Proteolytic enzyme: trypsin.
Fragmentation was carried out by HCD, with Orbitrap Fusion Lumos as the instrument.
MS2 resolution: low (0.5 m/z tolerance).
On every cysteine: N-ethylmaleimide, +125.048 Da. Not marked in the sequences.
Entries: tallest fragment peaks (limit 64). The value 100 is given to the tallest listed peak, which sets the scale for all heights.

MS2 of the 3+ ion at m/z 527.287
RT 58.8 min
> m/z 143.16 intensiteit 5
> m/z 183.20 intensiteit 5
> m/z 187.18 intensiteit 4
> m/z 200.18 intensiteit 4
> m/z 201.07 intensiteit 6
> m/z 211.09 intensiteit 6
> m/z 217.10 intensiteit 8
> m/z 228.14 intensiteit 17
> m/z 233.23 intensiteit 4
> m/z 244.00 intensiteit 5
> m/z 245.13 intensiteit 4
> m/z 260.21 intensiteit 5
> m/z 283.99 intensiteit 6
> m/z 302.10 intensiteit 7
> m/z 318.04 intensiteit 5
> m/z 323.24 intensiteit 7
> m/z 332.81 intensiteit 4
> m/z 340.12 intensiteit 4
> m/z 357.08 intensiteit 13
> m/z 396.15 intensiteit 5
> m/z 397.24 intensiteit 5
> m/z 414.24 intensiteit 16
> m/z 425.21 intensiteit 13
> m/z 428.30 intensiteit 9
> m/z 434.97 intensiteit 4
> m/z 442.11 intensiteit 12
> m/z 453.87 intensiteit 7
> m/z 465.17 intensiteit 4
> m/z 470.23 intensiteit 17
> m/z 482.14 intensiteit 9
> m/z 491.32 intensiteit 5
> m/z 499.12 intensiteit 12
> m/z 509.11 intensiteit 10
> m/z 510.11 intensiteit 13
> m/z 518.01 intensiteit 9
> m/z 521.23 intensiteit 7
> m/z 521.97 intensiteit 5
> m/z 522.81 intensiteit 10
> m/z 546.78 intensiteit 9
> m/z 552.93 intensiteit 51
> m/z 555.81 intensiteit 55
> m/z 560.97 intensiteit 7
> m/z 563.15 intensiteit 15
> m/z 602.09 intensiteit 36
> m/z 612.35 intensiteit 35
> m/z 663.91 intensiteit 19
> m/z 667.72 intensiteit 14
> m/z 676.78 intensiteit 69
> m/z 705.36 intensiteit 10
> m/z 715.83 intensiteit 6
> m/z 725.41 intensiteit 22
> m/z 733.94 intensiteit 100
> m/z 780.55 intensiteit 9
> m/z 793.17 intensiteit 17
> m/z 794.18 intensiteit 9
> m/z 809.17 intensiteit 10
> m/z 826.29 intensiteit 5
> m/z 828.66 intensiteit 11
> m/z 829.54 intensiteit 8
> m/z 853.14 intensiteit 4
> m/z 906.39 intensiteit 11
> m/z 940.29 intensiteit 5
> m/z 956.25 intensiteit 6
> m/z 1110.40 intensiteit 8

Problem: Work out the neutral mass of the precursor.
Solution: By the relation M = (m/z − 1.00728) × 3, M is 1578.839 Da.

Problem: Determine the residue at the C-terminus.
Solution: Lysine, K.

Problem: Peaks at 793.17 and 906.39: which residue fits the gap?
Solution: The observed gap, 113.22, agrees with the residue mass of leucine or isoleucine (L/I), 113.08.

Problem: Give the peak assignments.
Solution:
m/z 563.15: y4
m/z 332.81: y5(2+) +T
m/z 793.17: y6 +E
m/z 397.24: y6(2+)
m/z 906.39: y7 +I
m/z 453.87: y7(2+)
m/z 1110.40: y9 +GF
m/z 555.81: y9(2+)
m/z 612.35: y10(2+) +L
m/z 676.78: y11(2+) +E
m/z 733.94: y12(2+) +N
m/z 228.14: b2 +IN
m/z 357.08: b3 +E
m/z 470.23: b4 +L
m/z 546.78: y9-H2O(2+)
m/z 667.72: y11-H2O(2+)
m/z 211.09: b2-NH3
m/z 340.12: b3-NH3
m/z 510.11: b5-NH3
m/z 200.18: a2
m/z 442.11: a4
m/z 499.12: a5
m/z 509.11: b9(2+) or b5-H2O
m/z 794.18: y6 M+1

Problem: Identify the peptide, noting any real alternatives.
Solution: {"INELGFIETPYRK": "99%"}

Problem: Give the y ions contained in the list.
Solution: y4, y5, y6, y7, y9, y10, y11 and y12.

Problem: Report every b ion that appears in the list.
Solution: b2, b3 and b4.

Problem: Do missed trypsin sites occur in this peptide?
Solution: Cleavage did not occur after R12; the total is 1.